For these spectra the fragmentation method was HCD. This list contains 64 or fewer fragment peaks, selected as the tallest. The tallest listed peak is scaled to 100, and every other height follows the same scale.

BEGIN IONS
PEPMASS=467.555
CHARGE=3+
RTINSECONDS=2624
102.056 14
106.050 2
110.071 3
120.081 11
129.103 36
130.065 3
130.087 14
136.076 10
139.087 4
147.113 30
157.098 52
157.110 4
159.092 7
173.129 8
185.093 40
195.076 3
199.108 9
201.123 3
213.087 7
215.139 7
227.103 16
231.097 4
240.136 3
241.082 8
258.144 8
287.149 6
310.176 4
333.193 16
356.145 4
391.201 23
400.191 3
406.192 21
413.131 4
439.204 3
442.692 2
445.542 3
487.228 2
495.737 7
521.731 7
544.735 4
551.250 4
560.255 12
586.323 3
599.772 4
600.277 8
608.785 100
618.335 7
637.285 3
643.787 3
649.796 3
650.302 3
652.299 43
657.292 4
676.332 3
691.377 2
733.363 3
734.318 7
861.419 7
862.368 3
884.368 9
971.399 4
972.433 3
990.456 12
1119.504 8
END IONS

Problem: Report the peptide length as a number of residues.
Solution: Length: 11 residues.

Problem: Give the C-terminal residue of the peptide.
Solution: K (lysine).

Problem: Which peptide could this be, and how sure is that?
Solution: PSPEEQDREWK (confidence 99%)

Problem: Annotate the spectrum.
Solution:
| m/z | ion |
|---|---|
| 608.785 | y9++ |
| 157.098 | a2 |
| 652.299 | y10++ |
| 185.093 | b2 |
| 129.103 | y1-H2O |
| 147.113 | y1 |
| 406.192 | y9+++ |
| 333.193 | y2 |
| 227.103 | internal PE |
| 102.056 | immonium E |
| 130.087 | y1-NH3 |
| 990.456 | y7 |
| 560.255 | y8++ |
| 199.108 | internal PE-CO |
| 600.277 | y9-NH3++ |
| 1119.504 | y8 |
| 618.335 | y4 |
| 495.737 | y7++ |
| 159.092 | immonium W |
| 861.419 | y6 |
| 551.250 | y8-H2O++ |
| 599.772 | y9-H2O++ |
| 356.145 | internal PEE |
| 643.787 | y10-NH3++ |
| 733.363 | y5 |
| 400.191 | internal QDR |
| 487.228 | y7-NH3++ |